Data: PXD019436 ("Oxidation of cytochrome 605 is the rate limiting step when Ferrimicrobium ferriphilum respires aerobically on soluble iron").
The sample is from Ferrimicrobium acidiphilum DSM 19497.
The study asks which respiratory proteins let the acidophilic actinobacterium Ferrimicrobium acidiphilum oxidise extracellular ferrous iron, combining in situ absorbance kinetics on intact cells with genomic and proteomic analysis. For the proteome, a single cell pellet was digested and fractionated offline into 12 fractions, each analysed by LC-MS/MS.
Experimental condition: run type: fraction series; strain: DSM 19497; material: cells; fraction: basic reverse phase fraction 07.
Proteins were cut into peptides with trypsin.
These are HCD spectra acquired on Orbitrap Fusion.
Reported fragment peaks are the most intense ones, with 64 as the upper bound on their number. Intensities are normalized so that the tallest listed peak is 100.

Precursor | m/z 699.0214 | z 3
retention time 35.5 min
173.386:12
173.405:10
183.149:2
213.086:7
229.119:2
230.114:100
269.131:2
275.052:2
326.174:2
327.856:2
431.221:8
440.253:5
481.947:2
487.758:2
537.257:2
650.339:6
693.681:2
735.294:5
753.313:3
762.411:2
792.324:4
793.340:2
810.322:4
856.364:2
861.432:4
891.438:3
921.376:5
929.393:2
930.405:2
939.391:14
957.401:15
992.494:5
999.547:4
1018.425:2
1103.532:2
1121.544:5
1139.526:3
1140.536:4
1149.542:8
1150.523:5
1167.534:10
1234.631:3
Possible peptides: {"RHQDLPNLETEMLEEIK": "90%"}
Elemental formula: C89H147N25O31S; Intensity explained: 15%; Cleavages seen: 7 of 16; Protein: DNA-directed RNA polymerase subunit beta' (rpoC, A0A0D8FX28); Position in protein: 151-167; Residues the ladder does not order: R1-D4, P6-N7, M12-K17
Fragment matches:
* 762.411 = y6
* 891.438 = y7
* 992.494 = y8
* 1121.544 = y9
* 1234.631 = y10
* 537.257 = b4
* 269.131 = b4^2+
* 650.339 = b5
* 861.432 = b7
* 431.221 = b7^2+
* 487.758 = b8^2+
* 1103.532 = y9-18